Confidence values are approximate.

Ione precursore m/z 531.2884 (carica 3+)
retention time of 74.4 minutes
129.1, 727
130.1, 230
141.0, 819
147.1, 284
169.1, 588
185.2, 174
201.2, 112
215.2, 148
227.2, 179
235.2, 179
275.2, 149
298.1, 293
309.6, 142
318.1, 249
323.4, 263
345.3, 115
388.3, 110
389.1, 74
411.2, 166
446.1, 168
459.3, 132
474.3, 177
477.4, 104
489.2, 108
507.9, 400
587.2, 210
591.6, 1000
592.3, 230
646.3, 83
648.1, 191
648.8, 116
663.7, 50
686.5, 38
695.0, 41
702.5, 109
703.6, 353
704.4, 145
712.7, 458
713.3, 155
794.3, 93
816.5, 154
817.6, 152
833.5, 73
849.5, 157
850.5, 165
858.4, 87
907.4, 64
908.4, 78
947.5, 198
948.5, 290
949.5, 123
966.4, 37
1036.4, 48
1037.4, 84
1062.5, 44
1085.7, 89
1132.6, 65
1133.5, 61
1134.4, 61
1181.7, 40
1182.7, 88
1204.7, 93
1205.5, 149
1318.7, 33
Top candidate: (+26)-AAELPHMDIEALKK
Match confidence: probable, 85%
Competing matches: something unlisted, unlikely, 15%
Bonds covered: 10 of 13; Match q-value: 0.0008; Protein match: Large ribosomal subunit protein uL1 (rpl10a, Q6PC69); Position in protein: 78-91; Protein's organism: Danio rerio
Explained peaks: 591.6 is y10^2, 141.0 is a2, 129.1 is y1-18, 169.1 is b2, 712.7 is y12^2, 298.1 is b3, 147.1 is y1, 323.4 is b6^2, 947.5 is y8, 648.1 is y11^2, 474.3 is y8^2, 446.1 is b8^2, 411.2 is b4, 816.5 is y7, 275.2 is y2, 459.3 is y4, 388.3 is y3, 1181.7 is y10

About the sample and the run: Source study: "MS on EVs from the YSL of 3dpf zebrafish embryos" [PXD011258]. The biological material was derived from Danio rerio. Experimental condition: material: extracellular vesicles. The digest was prepared with trypsin. Mass spectrometer: LTQ Orbitrap. Fragmentation method: HCD. Expect fragment mass errors of up to 0.5 m/z.